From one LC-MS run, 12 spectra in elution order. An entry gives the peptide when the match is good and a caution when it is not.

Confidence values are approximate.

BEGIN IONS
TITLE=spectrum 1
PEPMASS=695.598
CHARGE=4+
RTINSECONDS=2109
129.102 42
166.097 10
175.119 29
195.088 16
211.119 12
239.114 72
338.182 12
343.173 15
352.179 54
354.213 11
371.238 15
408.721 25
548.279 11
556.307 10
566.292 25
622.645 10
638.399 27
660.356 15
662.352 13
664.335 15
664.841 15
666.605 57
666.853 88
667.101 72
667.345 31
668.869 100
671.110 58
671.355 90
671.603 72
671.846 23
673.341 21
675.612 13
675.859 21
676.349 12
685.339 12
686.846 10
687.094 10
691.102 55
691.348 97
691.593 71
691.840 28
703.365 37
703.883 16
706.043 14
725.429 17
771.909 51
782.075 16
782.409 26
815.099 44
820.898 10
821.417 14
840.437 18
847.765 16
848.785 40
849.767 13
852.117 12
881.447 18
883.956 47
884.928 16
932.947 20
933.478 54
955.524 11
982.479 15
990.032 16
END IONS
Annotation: 175.119 -> y1, 371.238 -> y3, 638.399 -> y6, 725.429 -> y7, 955.524 -> y9, 668.869 -> y12 2+, 820.898 -> y14 2+, 932.947 -> y16 2+, 982.479 -> y17 2+, 847.765 -> y22 3+, 881.447 -> y23 3+, 239.114 -> b2, 338.182 -> b3, 566.292 -> b5, 352.179 -> b6 2+, 408.721 -> b7 2+, 354.213 -> y3-NH3, 660.356 -> y12-NH3 2+, 771.909 -> y14-H3PO4 2+, 840.437 -> y15-H3PO4 2+, 883.956 -> y16-H3PO4 2+, 990.032 -> y18-H3PO4 2+, 548.279 -> b5-H2O, 685.339 -> b6-H2O, 343.173 -> b6-H2O 2+, 673.341 -> b12-H3PO4 2+, 211.119 -> a2, 671.110 -> p-H3PO4 4+, 691.102 -> p-H2O 4+, 691.348 -> p-NH3 4+, 671.355 -> p-H3PO4 4+ isotope, 671.603 -> p-H3PO4 4+ 2nd isotope, 691.593 -> p-NH3 4+ isotope, 691.840 -> p-NH3 4+ 2nd isotope
Call: HTVVEHLVSHHS(+79.97)PQRTESPGIPVR
Est. probability: 75%

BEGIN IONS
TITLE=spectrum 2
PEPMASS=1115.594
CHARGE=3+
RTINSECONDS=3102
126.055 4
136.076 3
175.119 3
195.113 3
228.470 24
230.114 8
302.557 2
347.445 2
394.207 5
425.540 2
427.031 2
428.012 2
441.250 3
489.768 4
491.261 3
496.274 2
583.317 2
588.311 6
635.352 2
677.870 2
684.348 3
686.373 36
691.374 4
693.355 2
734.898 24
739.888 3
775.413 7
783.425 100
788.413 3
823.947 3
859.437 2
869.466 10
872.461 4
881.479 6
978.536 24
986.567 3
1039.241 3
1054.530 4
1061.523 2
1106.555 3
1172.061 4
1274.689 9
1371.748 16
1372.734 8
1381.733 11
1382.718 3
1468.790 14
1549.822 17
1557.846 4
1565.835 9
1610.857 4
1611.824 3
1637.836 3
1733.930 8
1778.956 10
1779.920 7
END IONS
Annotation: 175.119 -> y1, 881.479 -> y9, 441.250 -> y9 2+, 978.536 -> y10, 489.768 -> y10 2+, 1274.689 -> y13, 1371.748 -> y14, 686.373 -> y14 2+, 1468.790 -> y15, 734.898 -> y15 2+, 1565.835 -> y16, 783.425 -> y16 2+, 1733.930 -> y18, 1557.846 -> y32 2+, 230.114 -> b2, 1610.857 -> b16, 1778.956 -> b18, 1549.822 -> b32 2+, 677.870 -> y14-NH3 2+, 195.113 -> internal PP, 394.207 -> internal PPAQ, 491.261 -> internal PPPAQ, 496.274 -> internal PPTTV, 588.311 -> internal PPPPAQ
Call: TQPPTTVSTGKPTSQVPAPPPPAQPPPAAVEAAR with an M+1 precursor
Est. probability: 90%
Molecular formula: C148H239N41O47
Organism: Homo sapiens

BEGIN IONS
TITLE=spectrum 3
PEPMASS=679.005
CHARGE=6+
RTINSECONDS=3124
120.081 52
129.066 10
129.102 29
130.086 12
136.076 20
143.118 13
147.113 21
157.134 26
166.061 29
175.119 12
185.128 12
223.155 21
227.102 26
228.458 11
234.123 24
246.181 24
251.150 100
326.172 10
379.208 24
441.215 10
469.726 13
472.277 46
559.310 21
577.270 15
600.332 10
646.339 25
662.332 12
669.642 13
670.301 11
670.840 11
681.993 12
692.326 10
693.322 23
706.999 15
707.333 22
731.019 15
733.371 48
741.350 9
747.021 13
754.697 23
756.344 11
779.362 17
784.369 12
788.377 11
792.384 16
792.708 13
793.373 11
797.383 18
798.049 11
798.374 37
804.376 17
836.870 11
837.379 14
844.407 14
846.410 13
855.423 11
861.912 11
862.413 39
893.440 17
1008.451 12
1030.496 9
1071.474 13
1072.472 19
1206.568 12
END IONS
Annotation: 175.119 -> y1, 784.369 -> y8, 441.215 -> y9 2+, 469.726 -> y10 2+, 577.270 -> y12 2+, 797.383 -> y16 2+, 185.128 -> b2, 681.993 -> b19 3+, 731.019 -> b20 3+, 754.697 -> b21 3+, 788.377 -> y16-H2O 2+, 157.134 -> a2, 120.081 -> imm F
Call: ALSGPEPAKDNVEDRTPEHFALVPLTESQGPPHSGSGSR with an M+2 precursor
Est. probability: 85%
Molecular formula: C174H272N52O61
Organism: Homo sapiens

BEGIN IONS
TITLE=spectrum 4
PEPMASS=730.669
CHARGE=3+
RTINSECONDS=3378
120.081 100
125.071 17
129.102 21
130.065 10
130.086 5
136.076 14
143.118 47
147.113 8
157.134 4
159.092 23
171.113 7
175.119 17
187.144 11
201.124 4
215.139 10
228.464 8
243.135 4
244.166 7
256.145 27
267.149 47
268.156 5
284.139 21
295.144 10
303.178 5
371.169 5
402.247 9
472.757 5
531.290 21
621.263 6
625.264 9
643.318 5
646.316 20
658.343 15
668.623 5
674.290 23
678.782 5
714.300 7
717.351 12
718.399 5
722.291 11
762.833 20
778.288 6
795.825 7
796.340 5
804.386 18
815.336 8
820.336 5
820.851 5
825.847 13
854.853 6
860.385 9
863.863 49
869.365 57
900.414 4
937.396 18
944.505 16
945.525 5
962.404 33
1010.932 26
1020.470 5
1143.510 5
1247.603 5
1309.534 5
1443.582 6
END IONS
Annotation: 147.113 -> y1, 244.166 -> y2, 658.343 -> y6, 643.318 -> b5, 900.414 -> b7, 1143.510 -> b10, 129.102 -> y1-H2O, 130.086 -> y1-NH3, 136.076 -> imm Y, 159.092 -> imm W
Call: HYQTIQEAGDWCVPSTEPK with an M+1 precursor
Est. probability: 70%

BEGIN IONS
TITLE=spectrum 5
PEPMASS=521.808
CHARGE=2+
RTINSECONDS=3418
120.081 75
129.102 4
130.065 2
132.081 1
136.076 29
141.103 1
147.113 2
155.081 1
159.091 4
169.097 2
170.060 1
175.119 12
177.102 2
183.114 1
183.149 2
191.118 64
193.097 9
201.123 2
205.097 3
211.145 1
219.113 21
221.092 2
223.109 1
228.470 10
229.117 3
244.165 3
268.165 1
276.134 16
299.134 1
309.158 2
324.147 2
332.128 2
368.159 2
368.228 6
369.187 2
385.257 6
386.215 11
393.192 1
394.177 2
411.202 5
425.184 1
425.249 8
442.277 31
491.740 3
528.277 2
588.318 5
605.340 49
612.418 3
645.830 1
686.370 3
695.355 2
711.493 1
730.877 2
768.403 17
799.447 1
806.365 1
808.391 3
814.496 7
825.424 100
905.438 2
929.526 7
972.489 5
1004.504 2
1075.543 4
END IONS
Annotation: 147.113 -> y1, 244.165 -> y2, 612.418 -> y5, 711.493 -> y6, 814.496 -> y7, 929.526 -> y8, 229.117 -> b2, 332.128 -> b3, 686.370 -> b6, 799.447 -> b7, 129.102 -> y1-H2O, 201.123 -> a2
Call: IDCVVRIPK
Est. probability: 90%
Molecular formula: C46H83N13O12S

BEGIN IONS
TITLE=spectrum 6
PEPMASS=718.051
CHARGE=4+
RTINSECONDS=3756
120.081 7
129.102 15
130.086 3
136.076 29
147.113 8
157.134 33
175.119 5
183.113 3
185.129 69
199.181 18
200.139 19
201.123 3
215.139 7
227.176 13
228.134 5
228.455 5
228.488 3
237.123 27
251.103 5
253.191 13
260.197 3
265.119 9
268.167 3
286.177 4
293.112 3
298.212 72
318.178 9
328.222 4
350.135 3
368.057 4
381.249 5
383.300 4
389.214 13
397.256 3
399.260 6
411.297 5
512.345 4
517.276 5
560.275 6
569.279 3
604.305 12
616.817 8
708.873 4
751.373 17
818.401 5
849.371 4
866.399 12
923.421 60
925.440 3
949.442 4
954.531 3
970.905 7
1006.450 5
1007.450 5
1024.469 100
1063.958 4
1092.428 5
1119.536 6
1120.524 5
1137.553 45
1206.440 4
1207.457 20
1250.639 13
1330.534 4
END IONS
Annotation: 147.113 -> y1, 260.197 -> y2, 397.256 -> y3, 818.401 -> y6, 949.442 -> y7, 970.905 -> y16 2+, 1063.958 -> y18 2+, 265.119 -> b2, 129.102 -> y1-H2O, 130.086 -> y1-NH3, 237.123 -> a2, 136.076 -> imm Y
Call: TYADYESVNECM(+15.99)E(-18.01)GVCKMYEEHLK
Est. probability: 25%
Other candidates: TYADYESVNE(-18.01)CM(+15.99)EGVCKMYEEHLK 5%
These differ only in where the modification sits.

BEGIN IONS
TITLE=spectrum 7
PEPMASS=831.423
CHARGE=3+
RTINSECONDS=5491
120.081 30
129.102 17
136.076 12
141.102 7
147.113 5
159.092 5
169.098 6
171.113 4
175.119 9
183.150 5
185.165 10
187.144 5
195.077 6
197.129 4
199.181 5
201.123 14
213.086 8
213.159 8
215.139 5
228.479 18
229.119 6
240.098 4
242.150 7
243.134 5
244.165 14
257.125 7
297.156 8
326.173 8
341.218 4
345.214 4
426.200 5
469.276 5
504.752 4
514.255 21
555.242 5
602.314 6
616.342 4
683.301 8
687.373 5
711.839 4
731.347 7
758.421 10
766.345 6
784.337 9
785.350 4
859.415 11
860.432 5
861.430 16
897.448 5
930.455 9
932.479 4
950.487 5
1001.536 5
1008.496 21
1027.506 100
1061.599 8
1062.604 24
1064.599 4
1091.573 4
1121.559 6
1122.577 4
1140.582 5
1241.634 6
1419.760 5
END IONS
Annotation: 147.113 -> y1, 244.165 -> y2, 345.214 -> y3, 602.314 -> y5, 731.347 -> y6, 859.415 -> y7, 930.455 -> y8, 1027.506 -> y9, 514.255 -> y9 2+, 1140.582 -> y10, 1241.634 -> y11, 213.159 -> b2, 341.218 -> b3, 469.276 -> b4, 616.342 -> b5, 687.373 -> b6, 758.421 -> b7, 861.430 -> b8, 1008.496 -> b9, 129.102 -> y1-H2O, 1122.577 -> y10-H2O, 185.165 -> a2, 141.102 -> internal PA-CO, 169.098 -> internal PA, 187.144 -> internal TL-CO, 197.129 -> internal TL-H2O, 215.139 -> internal TL, 242.150 -> internal LQ, 243.134 -> internal LE, 257.125 -> internal QQ, 297.156 -> internal PAQ, 426.200 -> internal PAQE, 555.242 -> internal PAQEE, 683.301 -> internal PAQEEQ, 120.081 -> imm F
Call: VLQQFAACFLETLPAQEEQTPK with an M+1 precursor
Est. probability: 99%
Molecular formula: C112H175N27O35S
Organism: Homo sapiens

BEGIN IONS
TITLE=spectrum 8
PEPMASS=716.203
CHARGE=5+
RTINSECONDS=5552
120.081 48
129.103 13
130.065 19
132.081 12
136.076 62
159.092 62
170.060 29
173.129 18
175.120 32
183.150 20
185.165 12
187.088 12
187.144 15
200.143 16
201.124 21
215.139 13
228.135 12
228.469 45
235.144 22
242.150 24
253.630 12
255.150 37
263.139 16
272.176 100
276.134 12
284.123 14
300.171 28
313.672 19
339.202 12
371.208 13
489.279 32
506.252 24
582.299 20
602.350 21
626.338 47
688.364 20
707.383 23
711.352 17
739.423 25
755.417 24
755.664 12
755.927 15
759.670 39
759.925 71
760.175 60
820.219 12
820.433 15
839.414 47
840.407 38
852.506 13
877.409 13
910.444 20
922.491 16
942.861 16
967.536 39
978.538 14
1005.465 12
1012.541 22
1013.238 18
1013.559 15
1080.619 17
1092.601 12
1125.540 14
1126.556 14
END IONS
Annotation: 175.120 -> y1, 489.279 -> y5, 626.338 -> y6, 313.672 -> y6 2+, 739.423 -> y7, 852.506 -> y8, 967.536 -> y9, 1080.619 -> y10, 755.417 -> y14 2+, 300.171 -> b2, 371.208 -> b3, 272.176 -> a2, 242.150 -> internal LAG, 339.202 -> internal PLQ, 159.092 -> imm W
Call: WLAGLPLQLAHLGSRNPELSTQLIDIIHTAAAR with an M+1 precursor
Est. probability: 90%
Molecular formula: C161H263N47O45
Organism: Homo sapiens

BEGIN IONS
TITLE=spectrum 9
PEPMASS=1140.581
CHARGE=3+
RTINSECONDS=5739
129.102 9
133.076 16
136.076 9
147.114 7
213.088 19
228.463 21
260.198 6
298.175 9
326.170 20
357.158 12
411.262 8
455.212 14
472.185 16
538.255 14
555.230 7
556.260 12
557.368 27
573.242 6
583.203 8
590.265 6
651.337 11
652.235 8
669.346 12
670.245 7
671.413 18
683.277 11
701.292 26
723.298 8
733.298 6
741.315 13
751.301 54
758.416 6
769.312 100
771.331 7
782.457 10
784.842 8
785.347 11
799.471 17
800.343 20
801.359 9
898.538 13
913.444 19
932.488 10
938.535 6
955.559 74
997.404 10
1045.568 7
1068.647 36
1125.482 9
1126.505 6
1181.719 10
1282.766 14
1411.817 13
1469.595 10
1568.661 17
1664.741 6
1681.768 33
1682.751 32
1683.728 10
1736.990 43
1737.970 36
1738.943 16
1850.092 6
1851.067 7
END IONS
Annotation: 147.114 -> y1, 260.198 -> y2, 557.368 -> y5, 671.413 -> y6, 799.471 -> y7, 898.538 -> y8, 955.559 -> y9, 1068.647 -> y10, 1181.719 -> y11, 1282.766 -> y12, 1411.817 -> y13, 1736.990 -> y16, 1850.092 -> y17, 583.203 -> b5, 670.245 -> b6, 769.312 -> b7, 997.404 -> b9, 1125.482 -> b10, 1469.595 -> b13, 1568.661 -> b14, 784.842 -> b14 2+, 1681.768 -> b15, 129.102 -> y1-H2O, 938.535 -> y9-NH3, 652.235 -> b6-H2O, 751.301 -> b7-H2O, 1664.741 -> b15-NH3, 741.315 -> a7, 213.088 -> internal PD, 298.175 -> internal PSL, 326.170 -> internal LPD, 357.158 -> internal PMQ, 411.262 -> internal PSLL, 455.212 -> internal PDIE, 472.185 -> internal PMQD, 556.260 -> internal PDIET, 669.346 -> internal PDIETL, 701.292 -> internal PMQDTQ, 785.347 -> b14 2+ isotope
Call: HSENDSVPMQDTQVLPDIETLIGVQNPSLLK with an M+2 precursor
Est. probability: 99%
Molecular formula: C147H241N39O52S
Organism: Homo sapiens

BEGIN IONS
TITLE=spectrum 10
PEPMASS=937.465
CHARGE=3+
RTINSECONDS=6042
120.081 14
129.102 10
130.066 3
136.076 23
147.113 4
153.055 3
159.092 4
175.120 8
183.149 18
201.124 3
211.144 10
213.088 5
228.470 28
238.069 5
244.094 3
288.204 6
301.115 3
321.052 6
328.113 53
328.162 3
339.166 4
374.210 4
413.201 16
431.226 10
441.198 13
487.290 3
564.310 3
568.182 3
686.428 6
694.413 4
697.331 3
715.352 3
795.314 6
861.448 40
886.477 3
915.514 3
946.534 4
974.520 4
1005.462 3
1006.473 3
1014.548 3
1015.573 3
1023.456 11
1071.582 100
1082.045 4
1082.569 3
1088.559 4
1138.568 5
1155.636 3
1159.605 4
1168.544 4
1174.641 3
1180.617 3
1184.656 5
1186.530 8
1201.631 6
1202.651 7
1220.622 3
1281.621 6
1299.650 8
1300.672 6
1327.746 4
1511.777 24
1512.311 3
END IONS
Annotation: 175.120 -> y1, 288.204 -> y2, 564.310 -> y4, 861.448 -> y7, 431.226 -> y7 2+, 974.520 -> y8, 1071.582 -> y9, 1184.656 -> y10, 1511.777 -> y13, 1180.617 -> y20 2+, 1023.456 -> b9, 1186.530 -> b10, 1220.622 -> y21-NH3 2+, 715.352 -> b7-H3PO4, 795.314 -> b7-H2O, 1005.462 -> b9-H2O, 1088.559 -> b10-H3PO4, 1201.631 -> b11-H3PO4, 183.149 -> internal PI-CO, 211.144 -> internal PI, 213.088 -> internal PD, 328.113 -> internal PDD, 374.210 -> internal PIY, 441.198 -> internal IPDD, 487.290 -> internal PIYI, 120.081 -> imm F, 136.076 -> imm Y, 1006.473 -> b9-H2O isotope
Call: EGS(+79.97)PYKAPIYIPDDIPIPAEFELR
Est. probability: 90%
Molecular formula: C128H193N28O41P
Organism: Homo sapiens

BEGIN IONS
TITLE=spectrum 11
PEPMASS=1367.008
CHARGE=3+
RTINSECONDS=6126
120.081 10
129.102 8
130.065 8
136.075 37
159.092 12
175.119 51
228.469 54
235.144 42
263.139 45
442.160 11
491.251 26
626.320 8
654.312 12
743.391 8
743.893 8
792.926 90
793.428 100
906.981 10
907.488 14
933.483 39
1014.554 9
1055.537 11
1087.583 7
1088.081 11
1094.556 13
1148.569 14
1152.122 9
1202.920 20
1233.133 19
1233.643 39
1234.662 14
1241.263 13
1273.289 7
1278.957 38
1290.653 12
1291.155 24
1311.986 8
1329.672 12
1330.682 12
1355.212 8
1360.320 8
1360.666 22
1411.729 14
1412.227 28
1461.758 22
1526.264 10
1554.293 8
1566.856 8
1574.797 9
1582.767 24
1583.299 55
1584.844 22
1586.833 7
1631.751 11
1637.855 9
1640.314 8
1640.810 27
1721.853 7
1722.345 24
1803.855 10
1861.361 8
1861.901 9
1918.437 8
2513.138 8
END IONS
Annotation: 175.119 -> y1, 933.483 -> y8, 1329.672 -> y12, 743.391 -> y13 2+, 1584.844 -> y14, 792.926 -> y14 2+, 906.981 -> y16 2+, 1087.583 -> y19 2+, 1152.122 -> y20 2+, 1233.643 -> y21 2+, 1291.155 -> y22 2+, 1355.212 -> y23 2+, 1412.227 -> y24 2+, 1461.758 -> y25 2+, 1526.264 -> y26 2+, 1583.299 -> y28 2+, 1640.810 -> y29 2+, 1722.345 -> y30 2+, 1803.855 -> y31 2+, 1861.361 -> y32 2+, 1241.263 -> y32 3+, 1278.957 -> y33 3+, 1311.986 -> y34 3+, 263.139 -> b2, 491.251 -> b4, 654.312 -> b5, 1631.751 -> b14, 2513.138 -> b21, 1582.767 -> b27 2+, 1566.856 -> y14-H2O, 1574.797 -> y28-NH3 2+, 235.144 -> a2, 626.320 -> a5, 1360.320 -> p-H2O 3+, 1360.666 -> p-NH3 3+, 442.160 -> internal DYY, 120.081 -> imm F, 136.075 -> imm Y, 159.092 -> imm W, 743.893 -> y13 2+ isotope, 793.428 -> y14 2+ isotope, 907.488 -> y16 2+ isotope, 1088.081 -> y19 2+ isotope, 1330.682 -> y12 isotope
Call: YVIDYYDGGEVNKDYQ(+0.98)FTILDVRPALDSLSAVWDR with an M+2 precursor
Est. probability: 50%
Other candidates: YVIDYYDGGEVN(+0.98)KDYQFTILDVRPALDSLSAVWDR with an M+2 precursor 40%
Organism: Homo sapiens

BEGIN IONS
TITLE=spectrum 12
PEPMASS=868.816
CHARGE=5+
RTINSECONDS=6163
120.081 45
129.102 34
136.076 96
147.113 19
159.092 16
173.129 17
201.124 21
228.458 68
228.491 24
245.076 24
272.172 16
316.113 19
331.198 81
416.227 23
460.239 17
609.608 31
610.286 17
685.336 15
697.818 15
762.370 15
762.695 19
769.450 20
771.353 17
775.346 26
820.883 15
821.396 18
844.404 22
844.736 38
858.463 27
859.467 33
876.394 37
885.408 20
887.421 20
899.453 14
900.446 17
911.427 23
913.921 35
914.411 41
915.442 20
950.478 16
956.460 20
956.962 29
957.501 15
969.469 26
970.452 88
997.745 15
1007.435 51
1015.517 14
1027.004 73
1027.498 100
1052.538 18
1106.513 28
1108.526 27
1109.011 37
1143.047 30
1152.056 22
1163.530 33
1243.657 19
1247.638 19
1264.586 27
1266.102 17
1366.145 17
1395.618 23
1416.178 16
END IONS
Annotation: 147.113 -> y1, 331.198 -> y3, 460.239 -> y4, 775.346 -> y7, 876.394 -> y8, 1007.435 -> y9, 1106.513 -> y10, 1163.530 -> y11, 1264.586 -> y12, 1395.618 -> y13, 697.818 -> b11 2+, 771.353 -> b12 2+, 820.883 -> b13 2+, 885.408 -> b14 2+, 913.921 -> b15 2+, 609.608 -> b15 3+, 970.452 -> b16 2+, 1027.004 -> b17 2+, 1108.526 -> b18 2+, 1152.056 -> b19 2+, 1266.102 -> b21 2+, 844.404 -> b21 3+, 887.421 -> b22 3+, 1366.145 -> b23 2+, 129.102 -> y1-H2O, 1143.047 -> b19-H2O 2+, 173.129 -> internal SL-CO, 201.124 -> internal SL, 245.076 -> internal DE, 316.113 -> internal DEA, 120.081 -> imm F, 136.076 -> imm Y, 844.736 -> b21 3+ isotope, 1027.498 -> b17 2+ isotope
Call: FTHESQRQENHFVEGLLYSLDEAVIMTGVMTDEAEPSK with an M+2 precursor
Est. probability: 99%
Molecular formula: C188H289N49O65S2
Organism: Homo sapiens

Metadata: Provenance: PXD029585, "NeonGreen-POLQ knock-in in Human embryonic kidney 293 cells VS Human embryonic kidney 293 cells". Taxonomy: Homo sapiens. Nuclear extracts (5 mg) immunoprecipitated with mNeonGreen-Trap magnetic agarose beads, on-bead trypsin/LysC digestion, C18 StageTip desalting; label-free nanoLC-MS/MS on Orbitrap Exploris 480. Sample details: strain: HEK-293T; material: nuclear extract; extract: mNeonGreen-Trap immunoprecipitation. Digested with trypsin. Spectra from Orbitrap Exploris 480, fragmentation method HCD.